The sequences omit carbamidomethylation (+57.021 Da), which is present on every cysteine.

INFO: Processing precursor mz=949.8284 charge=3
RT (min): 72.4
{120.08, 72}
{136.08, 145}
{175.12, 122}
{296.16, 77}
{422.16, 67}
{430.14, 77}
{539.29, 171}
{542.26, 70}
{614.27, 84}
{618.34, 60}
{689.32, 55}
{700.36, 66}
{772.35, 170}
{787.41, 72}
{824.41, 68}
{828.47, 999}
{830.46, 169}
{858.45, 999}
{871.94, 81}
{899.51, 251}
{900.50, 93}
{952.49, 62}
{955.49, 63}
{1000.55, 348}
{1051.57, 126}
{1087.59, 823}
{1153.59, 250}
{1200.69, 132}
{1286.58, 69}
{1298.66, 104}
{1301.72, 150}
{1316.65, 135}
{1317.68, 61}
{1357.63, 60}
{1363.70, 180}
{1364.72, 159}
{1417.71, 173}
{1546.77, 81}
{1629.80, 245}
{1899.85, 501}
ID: RPLGN(deam)FTAPPTYTETLSTAPLASWVR
Confidence: strong, 90%
Other contenders: nothing close
Formula: C130H199N33O39
Calculated monoisotopic mass: 2846.4603 Da
Precursor mass error: +1.1 ppm
Explained intensity: 77%
Bonds covered: 15 of 25
Protein match: Synaptopodin (SYNPO, Q8N3V7)
Order not shown by the fragments: R1-N5, F6-T7, P10-T11, P20-L21, A22-V25
Assigned peaks: b8+ = 858.45, y7+ = 828.47, y10+ = 1087.59, y9+ = 1000.55, y8+ = 899.51, b11+ = 1153.59, b15-H2O+ = 1629.80, b13+ = 1417.71, b5+ = 539.29, a8+ = 830.46, y12+ = 1301.72, Y immonium = 136.08, b12+ = 1316.65, y11+ = 1200.69, y1+ = 175.12, b12-H2O+ = 1298.66, b16-H2O++ = 871.94, b14+ = 1546.77, internal PPT = 296.16, b7+ = 787.41, F immonium = 120.08, b15++ = 824.41, b13-H2O++ = 700.36, b9+ = 955.49, y5+ = 618.34, internal PPTYTE = 689.32

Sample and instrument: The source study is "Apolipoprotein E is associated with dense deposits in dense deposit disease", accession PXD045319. Taxon: Homo sapiens. Protein digestion was performed with trypsin.